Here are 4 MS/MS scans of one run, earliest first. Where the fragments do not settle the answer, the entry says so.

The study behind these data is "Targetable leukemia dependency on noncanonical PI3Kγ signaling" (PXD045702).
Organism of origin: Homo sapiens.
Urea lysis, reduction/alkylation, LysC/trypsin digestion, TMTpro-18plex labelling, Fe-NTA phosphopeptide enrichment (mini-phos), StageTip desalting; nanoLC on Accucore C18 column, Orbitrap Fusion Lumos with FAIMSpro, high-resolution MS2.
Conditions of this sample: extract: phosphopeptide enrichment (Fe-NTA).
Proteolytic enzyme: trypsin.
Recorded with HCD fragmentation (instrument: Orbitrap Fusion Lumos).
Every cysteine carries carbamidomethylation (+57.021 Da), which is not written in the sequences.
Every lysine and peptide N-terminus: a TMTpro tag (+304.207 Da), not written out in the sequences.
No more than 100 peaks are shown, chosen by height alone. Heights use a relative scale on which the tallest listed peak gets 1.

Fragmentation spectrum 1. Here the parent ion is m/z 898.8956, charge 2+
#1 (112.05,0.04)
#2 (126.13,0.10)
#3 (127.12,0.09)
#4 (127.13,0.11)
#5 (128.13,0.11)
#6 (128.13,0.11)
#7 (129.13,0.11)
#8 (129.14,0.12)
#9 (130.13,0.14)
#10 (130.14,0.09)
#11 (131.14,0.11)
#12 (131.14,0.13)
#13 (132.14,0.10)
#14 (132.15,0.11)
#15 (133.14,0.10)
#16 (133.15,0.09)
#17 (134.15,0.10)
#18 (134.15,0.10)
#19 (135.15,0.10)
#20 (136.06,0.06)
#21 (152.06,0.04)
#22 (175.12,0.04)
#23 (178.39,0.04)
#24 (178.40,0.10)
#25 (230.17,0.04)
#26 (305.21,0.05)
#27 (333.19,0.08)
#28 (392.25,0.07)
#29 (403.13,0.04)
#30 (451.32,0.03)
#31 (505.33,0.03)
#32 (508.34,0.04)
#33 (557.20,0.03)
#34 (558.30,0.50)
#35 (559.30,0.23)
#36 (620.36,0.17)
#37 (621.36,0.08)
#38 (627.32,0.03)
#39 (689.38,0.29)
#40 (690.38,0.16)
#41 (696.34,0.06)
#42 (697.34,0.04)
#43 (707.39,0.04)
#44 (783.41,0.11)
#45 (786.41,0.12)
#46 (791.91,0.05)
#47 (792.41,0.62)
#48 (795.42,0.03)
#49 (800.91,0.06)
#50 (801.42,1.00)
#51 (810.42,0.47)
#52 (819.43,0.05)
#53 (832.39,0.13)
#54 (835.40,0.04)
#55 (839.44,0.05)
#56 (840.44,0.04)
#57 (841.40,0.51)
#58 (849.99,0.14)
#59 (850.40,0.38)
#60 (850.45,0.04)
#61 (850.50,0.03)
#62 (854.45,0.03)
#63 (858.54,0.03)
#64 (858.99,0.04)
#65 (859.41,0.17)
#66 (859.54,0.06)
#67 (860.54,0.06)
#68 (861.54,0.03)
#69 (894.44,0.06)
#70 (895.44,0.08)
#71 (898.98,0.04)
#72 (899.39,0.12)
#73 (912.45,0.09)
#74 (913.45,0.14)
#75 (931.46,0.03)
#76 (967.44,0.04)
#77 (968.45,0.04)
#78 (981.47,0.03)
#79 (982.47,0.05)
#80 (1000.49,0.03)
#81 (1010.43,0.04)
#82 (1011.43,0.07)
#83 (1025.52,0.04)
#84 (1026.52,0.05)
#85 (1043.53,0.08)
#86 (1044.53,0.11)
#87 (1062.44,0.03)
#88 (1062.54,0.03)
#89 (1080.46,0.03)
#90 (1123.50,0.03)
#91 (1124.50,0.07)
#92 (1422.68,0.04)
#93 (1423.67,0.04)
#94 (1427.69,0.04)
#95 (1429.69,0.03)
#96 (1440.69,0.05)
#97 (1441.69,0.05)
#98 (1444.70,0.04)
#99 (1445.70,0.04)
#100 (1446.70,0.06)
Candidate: SLDS[+79.9663]PTSS[+79.9663]PGAGTR
Reliability: strong
Explained intensity: 38% | Species: Homo sapiens | Observed mass: 1795.777 Da
Assigned peaks: reporter ion = 126.13, reporter ion = 127.12, reporter ion = 127.13, reporter ion = 128.13, reporter ion = 128.13, reporter ion = 129.13, reporter ion = 129.14, reporter ion = 130.13, reporter ion = 130.14, reporter ion = 131.14, reporter ion = 131.14, reporter ion = 132.14, reporter ion = 132.15, reporter ion = 133.14, reporter ion = 133.15, reporter ion = 134.15, reporter ion = 134.15, reporter ion = 135.15, y1 = 175.12, intact tag = 305.21, y3 = 333.19, b1 = 392.25, b2 = 505.33, y6 = 558.30, y6 M+1 = 559.30, b3 = 620.36, b3 M+1 = 621.36, y7-H3PO4 = 627.32, b4-H3PO4 = 689.38, b4-H3PO4 M+1 = 690.38, y10-H3PO4 = 912.45, b6-H2O = 967.44, b6-H2O M+1 = 968.45, y10 = 1010.43

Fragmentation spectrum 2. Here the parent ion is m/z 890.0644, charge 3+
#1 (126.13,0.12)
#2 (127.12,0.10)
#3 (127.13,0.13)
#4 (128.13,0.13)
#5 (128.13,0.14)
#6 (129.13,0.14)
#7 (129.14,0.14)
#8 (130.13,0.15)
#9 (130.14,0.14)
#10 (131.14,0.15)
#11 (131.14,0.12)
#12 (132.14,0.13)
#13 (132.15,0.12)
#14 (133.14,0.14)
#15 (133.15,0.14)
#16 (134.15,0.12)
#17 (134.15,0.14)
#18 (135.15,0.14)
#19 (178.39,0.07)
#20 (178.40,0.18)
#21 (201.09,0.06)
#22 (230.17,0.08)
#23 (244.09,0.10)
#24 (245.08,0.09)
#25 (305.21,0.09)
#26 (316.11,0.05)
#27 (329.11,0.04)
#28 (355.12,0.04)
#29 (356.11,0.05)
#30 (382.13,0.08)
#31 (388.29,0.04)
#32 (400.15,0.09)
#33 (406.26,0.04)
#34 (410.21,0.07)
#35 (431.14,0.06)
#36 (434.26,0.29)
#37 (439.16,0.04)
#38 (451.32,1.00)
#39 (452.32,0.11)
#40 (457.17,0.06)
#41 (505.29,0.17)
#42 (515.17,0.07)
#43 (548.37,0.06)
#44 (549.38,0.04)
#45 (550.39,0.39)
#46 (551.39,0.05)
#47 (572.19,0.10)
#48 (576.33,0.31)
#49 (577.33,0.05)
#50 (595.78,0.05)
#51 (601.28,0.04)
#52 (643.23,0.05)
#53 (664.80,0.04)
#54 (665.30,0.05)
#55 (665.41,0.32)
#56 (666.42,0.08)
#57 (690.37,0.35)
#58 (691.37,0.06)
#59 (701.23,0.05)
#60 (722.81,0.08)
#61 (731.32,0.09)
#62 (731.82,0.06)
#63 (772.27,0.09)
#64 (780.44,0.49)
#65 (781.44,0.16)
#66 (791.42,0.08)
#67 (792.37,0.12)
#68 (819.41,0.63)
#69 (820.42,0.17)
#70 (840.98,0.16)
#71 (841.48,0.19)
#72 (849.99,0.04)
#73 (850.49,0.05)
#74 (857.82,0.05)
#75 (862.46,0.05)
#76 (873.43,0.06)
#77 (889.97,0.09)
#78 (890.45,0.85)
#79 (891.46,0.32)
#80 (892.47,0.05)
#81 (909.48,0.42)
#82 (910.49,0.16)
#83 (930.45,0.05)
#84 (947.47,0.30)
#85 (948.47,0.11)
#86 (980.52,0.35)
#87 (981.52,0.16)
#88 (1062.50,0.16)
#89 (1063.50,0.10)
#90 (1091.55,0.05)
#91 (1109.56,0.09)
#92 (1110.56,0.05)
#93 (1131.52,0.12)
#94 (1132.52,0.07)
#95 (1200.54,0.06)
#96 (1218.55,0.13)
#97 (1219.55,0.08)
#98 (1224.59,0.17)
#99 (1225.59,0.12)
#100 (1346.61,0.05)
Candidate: EAANEAGDS[+79.9663]SQDEAEDDVK
Reliability: moderate
Next best: EAANEAGDSS[+79.9663]QDEAEDDVK [very weak]
Too few site-determining ions to place the modification firmly.
Species: Homo sapiens | Observed mass: 2667.171 Da
Assigned peaks (best match): reporter ion = 126.13, reporter ion = 127.12, reporter ion = 127.13, reporter ion = 128.13, reporter ion = 128.13, reporter ion = 129.13, reporter ion = 129.14, reporter ion = 130.13, reporter ion = 130.14, reporter ion = 131.14, reporter ion = 131.14, reporter ion = 132.14, reporter ion = 132.15, reporter ion = 133.14, reporter ion = 133.15, reporter ion = 134.15, reporter ion = 134.15, reporter ion = 135.15, int EA = 201.09, int NE = 244.09, int DE = 245.08, intact tag = 305.21, int DEA = 316.11, a1 = 406.26, int AEDD = 431.14, b1 = 434.26, y1 = 451.32, y1 M+1 = 452.32, b2 = 505.29, y2 = 550.39, y2 M+1 = 551.39, b3 = 576.33, b3 M+1 = 577.33, y3 = 665.41, y3 M+1 = 666.42, b4 = 690.37, b4 M+1 = 691.37, y4 = 780.44, y4 M+1 = 781.44, a5 = 791.42, b5 = 819.41, b5 M+1 = 820.42, b6-NH3 = 873.43, y5 = 909.48, y5 M+1 = 910.49, b7-NH3 = 930.45, b7 = 947.47, b7 M+1 = 948.47, y6 = 980.52, y6 M+1 = 981.52, b8 = 1062.50, b8 M+1 = 1063.50, y7-H2O = 1091.55, y7 = 1109.56, y7 M+1 = 1110.56, b9-H3PO4 = 1131.52, b9-H3PO4 M+1 = 1132.52, b10-H3PO4 = 1218.55, b10-H3PO4 M+1 = 1219.55, y8 = 1224.59, y8 M+1 = 1225.59, b11-H3PO4 = 1346.61

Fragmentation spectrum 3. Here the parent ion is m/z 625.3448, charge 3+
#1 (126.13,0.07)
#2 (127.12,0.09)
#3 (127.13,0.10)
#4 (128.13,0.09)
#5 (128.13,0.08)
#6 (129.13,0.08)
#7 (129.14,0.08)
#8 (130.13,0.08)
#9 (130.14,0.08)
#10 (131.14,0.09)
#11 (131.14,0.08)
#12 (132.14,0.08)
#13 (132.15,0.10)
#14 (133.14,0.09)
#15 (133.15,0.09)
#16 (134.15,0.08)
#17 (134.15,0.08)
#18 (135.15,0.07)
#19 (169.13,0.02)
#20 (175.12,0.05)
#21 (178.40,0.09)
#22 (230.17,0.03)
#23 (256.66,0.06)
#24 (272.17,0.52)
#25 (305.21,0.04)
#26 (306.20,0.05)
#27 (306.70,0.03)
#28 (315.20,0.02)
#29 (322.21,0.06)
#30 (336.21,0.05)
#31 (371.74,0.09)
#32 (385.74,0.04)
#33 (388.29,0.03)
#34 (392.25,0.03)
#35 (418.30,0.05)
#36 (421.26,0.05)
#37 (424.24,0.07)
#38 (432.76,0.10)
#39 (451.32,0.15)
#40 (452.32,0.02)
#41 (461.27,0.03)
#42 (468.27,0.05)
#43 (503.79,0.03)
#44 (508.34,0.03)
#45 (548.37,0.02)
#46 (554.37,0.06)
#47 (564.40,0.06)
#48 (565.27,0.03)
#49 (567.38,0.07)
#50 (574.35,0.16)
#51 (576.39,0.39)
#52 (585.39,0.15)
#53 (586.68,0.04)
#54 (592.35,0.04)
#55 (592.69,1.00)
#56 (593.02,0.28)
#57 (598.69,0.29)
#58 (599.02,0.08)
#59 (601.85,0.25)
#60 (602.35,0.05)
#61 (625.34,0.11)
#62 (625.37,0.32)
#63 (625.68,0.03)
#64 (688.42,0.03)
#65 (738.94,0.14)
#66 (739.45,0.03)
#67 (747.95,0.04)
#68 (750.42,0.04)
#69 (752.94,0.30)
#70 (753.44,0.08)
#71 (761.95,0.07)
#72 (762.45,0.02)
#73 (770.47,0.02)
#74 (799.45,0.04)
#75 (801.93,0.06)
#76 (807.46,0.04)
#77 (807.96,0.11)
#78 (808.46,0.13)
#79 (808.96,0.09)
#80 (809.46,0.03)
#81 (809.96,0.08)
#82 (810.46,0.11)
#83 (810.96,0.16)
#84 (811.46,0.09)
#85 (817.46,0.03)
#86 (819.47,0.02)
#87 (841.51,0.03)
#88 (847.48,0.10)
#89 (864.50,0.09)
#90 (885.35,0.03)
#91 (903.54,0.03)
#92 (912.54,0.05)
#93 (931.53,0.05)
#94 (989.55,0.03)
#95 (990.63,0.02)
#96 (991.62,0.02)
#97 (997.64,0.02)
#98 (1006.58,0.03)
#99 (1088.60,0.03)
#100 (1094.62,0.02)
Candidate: SLS[+79.9663]PVAAPPLREPR
Reliability: very strong
Explained intensity: 57% | Species: Homo sapiens | Observed mass: 1873.013 Da
Assigned peaks: reporter ion = 126.13, reporter ion = 127.12, reporter ion = 127.13, reporter ion = 128.13, reporter ion = 128.13, reporter ion = 129.13, reporter ion = 129.14, reporter ion = 130.13, reporter ion = 130.14, reporter ion = 131.14, reporter ion = 131.14, reporter ion = 132.14, reporter ion = 132.15, reporter ion = 133.14, reporter ion = 133.15, reporter ion = 134.15, reporter ion = 134.15, reporter ion = 135.15, y1 = 175.12, y2 = 272.17, intact tag = 305.21, b1 = 392.25, y7-NH3 2+ = 424.24, y7 2+ = 432.76, y8 2+ = 468.27, y9 2+ = 503.79, b3-H3PO4 = 574.35, precursor-H3PO4 3+ = 592.69, precursor-H3PO4 3+ M+1 = 593.02, y11 2+ = 601.85, y11 2+ M+1 = 602.35, precursor 3+ = 625.34, precursor 3+ M+1 = 625.68, b11-H3PO4 2+ = 688.42, y6-NH3 = 750.42, b12-H3PO4 2+ = 752.94, b12-H3PO4 2+ M+1 = 753.44, b5-H3PO4 = 770.47, b12 2+ = 801.93, b6-H3PO4 = 841.51, y7-NH3 = 847.48, y7 = 864.50, b7-H3PO4 = 912.54, y9-NH3 = 989.55, y9 = 1006.58

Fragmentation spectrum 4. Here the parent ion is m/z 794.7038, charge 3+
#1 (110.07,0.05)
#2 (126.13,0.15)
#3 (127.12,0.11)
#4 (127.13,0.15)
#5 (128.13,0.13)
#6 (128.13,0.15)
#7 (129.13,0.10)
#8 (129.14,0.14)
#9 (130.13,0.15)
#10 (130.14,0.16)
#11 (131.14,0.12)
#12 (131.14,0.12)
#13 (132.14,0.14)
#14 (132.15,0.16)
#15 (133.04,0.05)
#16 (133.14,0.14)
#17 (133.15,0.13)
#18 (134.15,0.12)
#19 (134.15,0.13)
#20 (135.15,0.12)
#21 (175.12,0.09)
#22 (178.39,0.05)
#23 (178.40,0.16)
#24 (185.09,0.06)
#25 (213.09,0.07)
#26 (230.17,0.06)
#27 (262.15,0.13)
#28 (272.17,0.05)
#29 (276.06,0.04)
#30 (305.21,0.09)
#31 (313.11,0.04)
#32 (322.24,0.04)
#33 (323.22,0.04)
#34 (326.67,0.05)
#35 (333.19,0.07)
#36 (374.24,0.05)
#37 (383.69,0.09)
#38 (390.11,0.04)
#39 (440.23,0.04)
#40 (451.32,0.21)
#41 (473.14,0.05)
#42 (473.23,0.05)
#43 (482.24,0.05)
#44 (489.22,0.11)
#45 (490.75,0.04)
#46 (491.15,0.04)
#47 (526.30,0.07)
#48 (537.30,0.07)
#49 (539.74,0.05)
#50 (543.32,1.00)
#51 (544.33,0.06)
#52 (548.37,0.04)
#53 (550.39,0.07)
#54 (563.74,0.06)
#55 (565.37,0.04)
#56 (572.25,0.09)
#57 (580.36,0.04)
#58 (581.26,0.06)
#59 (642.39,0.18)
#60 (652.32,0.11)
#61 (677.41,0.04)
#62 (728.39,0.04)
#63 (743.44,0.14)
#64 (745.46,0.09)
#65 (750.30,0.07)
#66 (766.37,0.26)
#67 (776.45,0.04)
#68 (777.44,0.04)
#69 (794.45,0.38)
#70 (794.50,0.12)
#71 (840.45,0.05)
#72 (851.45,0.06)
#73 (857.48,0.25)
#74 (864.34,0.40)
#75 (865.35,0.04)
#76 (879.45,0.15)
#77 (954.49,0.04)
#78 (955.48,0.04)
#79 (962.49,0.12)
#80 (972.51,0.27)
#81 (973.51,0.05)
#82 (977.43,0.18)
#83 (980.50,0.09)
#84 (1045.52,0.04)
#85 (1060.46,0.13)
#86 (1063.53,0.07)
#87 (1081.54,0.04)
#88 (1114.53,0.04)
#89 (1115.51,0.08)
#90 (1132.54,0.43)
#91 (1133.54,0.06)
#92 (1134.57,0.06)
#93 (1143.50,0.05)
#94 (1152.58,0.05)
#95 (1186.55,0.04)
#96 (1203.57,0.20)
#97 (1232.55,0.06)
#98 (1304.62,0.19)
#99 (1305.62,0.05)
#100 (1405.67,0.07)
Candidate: S[+79.9663]YDNLTTACDNTVPLASR
Reliability: very strong
Explained intensity: 73% | Species: Homo sapiens | Observed mass: 2381.090 Da
Assigned peaks: reporter ion = 126.13, reporter ion = 127.12, reporter ion = 127.13, reporter ion = 128.13, reporter ion = 128.13, reporter ion = 129.13, reporter ion = 129.14, reporter ion = 130.13, reporter ion = 130.14, reporter ion = 131.14, reporter ion = 131.14, reporter ion = 132.14, reporter ion = 132.15, Imm-C(cam) = 133.04, reporter ion = 133.14, reporter ion = 133.15, reporter ion = 134.15, reporter ion = 134.15, reporter ion = 135.15, y1 = 175.12, y2 = 262.15, y5 2+ = 272.17, int CD = 276.06, intact tag = 305.21, y3 = 333.19, int CDN = 390.11, int CDNT = 491.15, y5-NH3 = 526.30, b2-H3PO4 = 537.30, y5 = 543.32, y5 M+1 = 544.33, y6 = 642.39, b3-H3PO4 = 652.32, y7 = 743.44, b3 = 750.30, b4-H3PO4 = 766.37, y8-NH3 = 840.45, y8 = 857.48, b4 = 864.34, b4 M+1 = 865.35, b5-H3PO4 = 879.45, y9-H2O = 954.49, y9-NH3 = 955.48, y9 = 972.51, y9 M+1 = 973.51, b5 = 977.43, b6-H3PO4 = 980.50, b6-H2O = 1060.46, b7-H3PO4 = 1081.54, y10-H2O = 1114.53, y10-NH3 = 1115.51, y10 = 1132.54, y10 M+1 = 1133.54, b8-H3PO4 = 1152.58, y11-NH3 = 1186.55, y11 = 1203.57, b8-H2O = 1232.55, y12 = 1304.62, y12 M+1 = 1305.62, y13 = 1405.67